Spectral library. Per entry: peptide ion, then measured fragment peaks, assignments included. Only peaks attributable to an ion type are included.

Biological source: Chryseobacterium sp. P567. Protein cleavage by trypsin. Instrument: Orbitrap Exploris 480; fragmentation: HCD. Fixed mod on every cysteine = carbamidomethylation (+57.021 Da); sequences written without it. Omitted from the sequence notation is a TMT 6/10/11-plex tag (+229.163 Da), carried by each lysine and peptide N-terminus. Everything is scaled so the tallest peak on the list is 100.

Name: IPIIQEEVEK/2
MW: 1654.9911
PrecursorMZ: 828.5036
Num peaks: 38
183.149 14 int PI-CO
211.144 16 int PI
230.170 100 cleaved tag
242.150 3 int IQ
315.259 68 a1
324.228 5 int PII
343.254 92 b1
371.192 1 int IQE
376.275 24 y1
387.150 1 int QEE
440.306 4 b2
452.286 4 int PIIQ
505.318 19 y2
525.395 4 a3
553.390 13 b3
581.329 4 int PIIQE
604.387 15 y3
638.479 2 a4
657.379 8 y9^2+
666.474 9 b4
710.372 7 int PIIQEE
715.418 2 y4-H2O
733.428 16 y4
794.533 5 b5
819.494 2 precursor-H2O^2+
844.461 3 y5-H2O
862.470 17 y5
923.573 4 b6
972.518 4 y6-H2O
973.504 7 y6-NH3
990.528 22 y6
1052.617 5 b7
1103.613 20 y7
1151.686 3 b8
1216.699 4 y8
1280.730 3 b9
1295.741 4 y9-H2O
1313.749 99 y9
Match confidence: 0.99

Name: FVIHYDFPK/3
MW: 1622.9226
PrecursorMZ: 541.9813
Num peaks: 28
110.071 100 immonium H
120.081 13 immonium F
136.076 23 immonium Y
223.155 7 int IH-CO
230.170 23 cleaved tag
237.168 7 y2^2+
251.102 2 int YD-CO
251.150 1 int IH
273.135 2 int HY-CO
279.098 4 int YD
301.129 2 int HY
363.729 19 b4^2+
376.276 26 y1
377.238 9 b1
416.154 4 int HYD
445.260 2 b5^2+
448.311 4 a2
473.328 60 y2
476.307 40 b2
502.774 34 b6^2+
561.397 6 a3
589.391 75 b3
620.397 19 y3
698.455 3 a4
726.449 9 b4
735.423 12 y4
898.486 9 y5
1004.542 2 b6
Match confidence: 0.99

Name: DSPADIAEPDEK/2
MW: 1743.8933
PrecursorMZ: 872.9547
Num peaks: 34
230.170 48 cleaved tag
284.124 5 int PAD
345.197 41 b1
371.156 2 int SPAD
376.276 28 y1
404.234 17 a2
432.229 35 b2
487.308 4 y2-H2O
505.318 63 y2
529.284 2 b3
572.325 5 a4
597.289 3 int PADIAE
600.318 10 b4
620.345 4 y3
697.336 3 b5-H2O
715.345 100 b5
717.398 93 y4
800.436 2 a6
828.429 27 b6
846.440 14 y5
863.948 19 precursor-H2O^2+
899.466 27 b7
917.476 26 y6
1000.513 9 a8
1010.502 2 b8-H2O
1028.509 50 b8
1030.560 35 y7
1145.588 7 y8
1216.623 4 y9
1240.588 23 b10
1313.678 20 y10
1369.629 6 b11
1382.703 2 y11-H2O
1400.711 11 y11
Match confidence: 0.99

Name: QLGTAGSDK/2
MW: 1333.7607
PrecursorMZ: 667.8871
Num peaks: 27
230.170 100 cleaved tag
330.234 21 a1
358.229 76 b1
376.276 77 y1
443.318 9 a2
471.313 31 b2
491.303 7 y2
528.334 14 b3
578.336 10 y3
601.387 6 a4
629.382 20 b4
635.354 24 y4
658.882 20 precursor-H2O^2+
659.375 25 precursor-NH3^2+
672.426 3 a5
682.411 3 b5-H2O
700.419 15 b5
706.394 22 y5
757.441 8 b6
807.440 11 y6
816.477 3 a7
844.473 5 b7
846.454 2 y7-H2O
864.461 50 y7
941.492 2 b8-H2O
959.499 42 b8
977.543 46 y8
Match confidence: 0.99

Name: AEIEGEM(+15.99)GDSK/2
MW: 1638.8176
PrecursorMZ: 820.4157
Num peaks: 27
230.170 11 cleaved tag
273.212 2 a1
301.207 4 b1
376.276 3 y1
402.255 2 a2
430.250 10 b2
463.307 17 y2
515.338 3 a3
543.334 5 b3
578.333 1 y3
635.356 3 y4
644.381 2 a4
672.376 7 b4
718.393 4 y5-CH4SO
729.397 2 b5
788.415 100 precursor-CH4SO^2+
811.409 3 precursor-H2O^2+
830.444 4 a6
858.439 5 b6
904.455 6 y7-CH4SO
968.454 1 y7
1033.498 4 y8-CH4SO
1097.496 1 y8
1113.524 9 b9-CH4SO
1146.581 3 y9-CH4SO
1177.524 2 b9
1275.626 2 y10-CH4SO
Match confidence: 0.99

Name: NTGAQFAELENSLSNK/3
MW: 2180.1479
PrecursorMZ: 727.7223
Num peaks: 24
120.081 100 immonium F
201.087 11 int AE
215.139 5 int EL-CO
219.112 5 int FA
230.170 53 cleaved tag
243.133 8 int EL
348.155 6 int FAE
376.275 41 y1
490.318 34 y2
502.280 6 b3
573.318 17 b4
577.350 56 y3
690.435 18 y4
701.377 63 b5
777.466 15 y5
820.450 5 a6
848.444 23 b6
891.505 18 y6
919.482 17 b7
1003.529 5 y7-NH3
1020.547 11 y7
1048.525 43 b8
1161.604 7 b9
1290.652 6 b10
Match confidence: 0.99